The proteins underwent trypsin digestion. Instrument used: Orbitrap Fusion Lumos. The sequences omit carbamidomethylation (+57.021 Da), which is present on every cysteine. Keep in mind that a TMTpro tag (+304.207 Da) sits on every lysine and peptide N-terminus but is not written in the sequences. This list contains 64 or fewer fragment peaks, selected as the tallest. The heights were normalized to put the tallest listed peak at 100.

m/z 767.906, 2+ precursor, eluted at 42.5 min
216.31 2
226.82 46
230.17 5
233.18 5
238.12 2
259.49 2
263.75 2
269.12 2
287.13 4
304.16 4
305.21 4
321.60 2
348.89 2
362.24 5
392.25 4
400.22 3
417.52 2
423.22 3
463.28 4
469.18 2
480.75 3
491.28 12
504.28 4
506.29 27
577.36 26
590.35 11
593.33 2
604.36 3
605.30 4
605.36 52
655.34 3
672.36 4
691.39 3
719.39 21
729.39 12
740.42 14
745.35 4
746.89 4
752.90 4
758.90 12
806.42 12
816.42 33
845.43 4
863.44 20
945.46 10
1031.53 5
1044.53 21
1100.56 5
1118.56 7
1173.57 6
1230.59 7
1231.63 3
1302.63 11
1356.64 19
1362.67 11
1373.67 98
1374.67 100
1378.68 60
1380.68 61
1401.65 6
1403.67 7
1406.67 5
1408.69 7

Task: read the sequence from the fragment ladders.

Precursor m/z 767.906 at 2+ works out to 1533.797 Da neutral mass.

Take water plus a proton (19.018) as the start and read the y series from the C-terminus:
y2 304.16: +285.14 = a gap (could be E + R, or V + W, in either order)
y4 504.28: +200.12 = a gap (could be L/I + S, or T + V, in either order)
y6 672.36: +168.08 = a gap (could be A + P, in either order)
y7 729.39: +57.03 = G
y8 816.42: +87.03 = S
y9 945.46: +129.04 = E
y10 1044.53: +99.07 = V
y11 1173.57: +129.04 = E
From the end of the y ladder to the whole peptide (MH+): 361.23 = G with the terminal +304.21

b series, N-terminal end first, starting from the mass of a proton (1.007):
b1 362.24: +361.23 = G with the terminal +304.21
b2 491.28: +129.04 = E
b3 590.35: +99.07 = V
b4 719.39: +129.04 = E
b5 806.42: +87.03 = S
b6 863.44: +57.02 = G
b8 1031.53: +168.09 = a gap (could be A + P, in either order)
b9 1118.56: +87.03 = S
Step from the final b ion to the whole peptide (MH+ - H2O): 398.23 = a gap (residues unknown)

Given the precursor mass, the b ion at 1118.56 and the y ion at 304.16 break bonds that are 113.09 apart: L/I

These steps get as far as GEVESG[168.09 Da]SL[285.14 Da], leaving the gaps open. L is written for L/I.

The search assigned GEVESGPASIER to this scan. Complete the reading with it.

The gap of 168.09 is PA, calculated 168.090.
The gap of 285.14 is ER, calculated 285.144.
Whole peptide: calculated 1533.796 Da, measured 1533.797.

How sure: firm, 99%
Ion assignments:
287.13: y2-NH3
304.16: y2
305.21: tag ion
362.24: b1
400.22: y3-NH3
463.28: a2
491.28: b2
504.28: y4
590.35: b3
655.34: y6-NH3
672.36: y6
691.39: a4
719.39: b4
729.39: y7
758.90: prec-H2O²⁺
806.42: b5
816.42: y8
845.43: b6-H2O
863.44: b6
945.46: y9
1031.53: b8
1044.53: y10
1100.56: b9-H2O
1118.56: b9
1173.57: y11